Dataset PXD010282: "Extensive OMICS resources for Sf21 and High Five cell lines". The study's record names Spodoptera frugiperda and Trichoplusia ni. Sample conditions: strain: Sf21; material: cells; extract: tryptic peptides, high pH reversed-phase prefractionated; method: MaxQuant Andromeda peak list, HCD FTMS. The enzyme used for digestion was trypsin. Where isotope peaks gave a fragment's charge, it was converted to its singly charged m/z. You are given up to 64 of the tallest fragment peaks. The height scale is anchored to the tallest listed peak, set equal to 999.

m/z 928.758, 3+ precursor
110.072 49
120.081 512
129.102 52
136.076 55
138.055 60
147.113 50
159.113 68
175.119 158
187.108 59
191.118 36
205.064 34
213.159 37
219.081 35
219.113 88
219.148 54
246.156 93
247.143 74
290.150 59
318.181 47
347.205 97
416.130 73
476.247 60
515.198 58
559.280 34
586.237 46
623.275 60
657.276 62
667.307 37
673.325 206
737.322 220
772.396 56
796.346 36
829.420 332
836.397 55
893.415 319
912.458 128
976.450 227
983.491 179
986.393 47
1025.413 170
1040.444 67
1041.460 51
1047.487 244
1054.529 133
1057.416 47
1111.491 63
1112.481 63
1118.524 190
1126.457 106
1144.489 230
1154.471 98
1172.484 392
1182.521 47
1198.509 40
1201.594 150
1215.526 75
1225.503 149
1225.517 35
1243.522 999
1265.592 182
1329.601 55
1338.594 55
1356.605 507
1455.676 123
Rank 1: SVLDDHEDNFAIVFAAM[Oxidation]GVNM[Oxidation]ETAR
Estimated probability: 99%
Chemical formula: C118H182N32O42S2; Calculated mass: 2783.2531 Da; Matched intensity: 81%; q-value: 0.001; Stretches of unproven order: S1-V2, L3-H6, D8-N9
Interpreted peaks: 110.072: imm(H); 120.081: imm(F); 159.113: a2; 175.119: y1; 187.108: b2; 191.118: int(FA-CO); 205.064: int(M[Oxidation]G); 213.159: int(VL); 219.081: int(AM[Oxidation]); 219.113: int(FA); 219.148: int(VF-CO); 246.156: y2; 247.143: int(VF); 290.150: int(FAA); 318.181: int(VFA); 347.205: y3; 476.247: y4; 559.280: y5-CH4SO; 623.275: y5; 667.307: b6; 673.325: y6-CH4SO; 737.322: y6; 772.396: y7-CH4SO; 796.346: b7; 829.420: y8-CH4SO; 836.397: y7; 893.415: y8; 976.450: y9-CH4SO; 1025.413: b9; 1040.444: y9; 1047.487: y10-CH4SO; 1111.491: y10; 1118.524: y11-CH4SO; 1144.489: a10; 1154.471: b10-H2O; 1172.484: b10; 1182.521: y11; 1215.526: a11; 1225.517: b11-H2O; 1243.522: b11; 1265.592: y12-CH4SO; 1329.601: y12; 1338.594: b12-H2O; 1356.605: b12; 1455.676: b13